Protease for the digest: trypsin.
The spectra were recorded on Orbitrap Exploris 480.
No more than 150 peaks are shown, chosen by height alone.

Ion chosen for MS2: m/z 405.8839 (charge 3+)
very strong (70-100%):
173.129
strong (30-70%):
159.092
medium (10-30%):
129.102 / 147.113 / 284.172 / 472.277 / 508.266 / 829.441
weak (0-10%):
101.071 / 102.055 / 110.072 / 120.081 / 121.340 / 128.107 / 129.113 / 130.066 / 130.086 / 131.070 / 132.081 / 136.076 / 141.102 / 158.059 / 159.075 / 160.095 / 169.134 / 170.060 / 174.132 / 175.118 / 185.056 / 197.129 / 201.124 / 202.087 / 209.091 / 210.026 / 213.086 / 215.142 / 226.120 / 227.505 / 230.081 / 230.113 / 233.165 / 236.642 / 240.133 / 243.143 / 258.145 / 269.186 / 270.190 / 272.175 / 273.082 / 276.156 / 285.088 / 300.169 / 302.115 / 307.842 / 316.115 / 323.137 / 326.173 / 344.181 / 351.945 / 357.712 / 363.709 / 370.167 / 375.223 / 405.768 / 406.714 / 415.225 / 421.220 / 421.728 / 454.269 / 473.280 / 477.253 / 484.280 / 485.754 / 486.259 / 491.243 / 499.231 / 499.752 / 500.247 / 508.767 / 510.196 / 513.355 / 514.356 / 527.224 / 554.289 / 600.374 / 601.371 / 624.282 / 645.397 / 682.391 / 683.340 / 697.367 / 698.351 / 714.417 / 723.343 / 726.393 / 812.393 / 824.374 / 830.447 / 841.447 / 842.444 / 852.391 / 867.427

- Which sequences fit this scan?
  SLWDNKPVEK, 99%

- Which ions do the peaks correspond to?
  102.055 = imm E | 129.102 = y1-H2O | 130.086 = y1-NH3 | 147.113 = y1 | 159.092 = imm W | 160.095 = imm W isotope | 169.134 = int PV-CO | 173.129 = a2 | 174.132 = a2 isotope | 197.129 = int PV | 201.124 = b2 | 236.642 = y4 2+ | 243.143 = int NK | 258.145 = y2-H2O | 272.175 = int LW-CO | 276.156 = y2 | 300.169 = int LW | 302.115 = int WD | 326.173 = int PVE | 357.712 = y6 2+ | 375.223 = y3 | 415.225 = y7 2+ | 454.269 = y4-H2O | 472.277 = y4 | 473.280 = y4 isotope | 499.752 = y8-NH3 2+ | 508.266 = y8 2+ | 508.767 = y8 2+ isotope | 600.374 = y5 | 714.417 = y6 | 829.441 = y7 | 830.447 = y7 isotope

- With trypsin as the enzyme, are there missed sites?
  None.

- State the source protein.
  Mitochondrial inner membrane protein SHH4 (SHH4, Q06236), residues 156 to 165.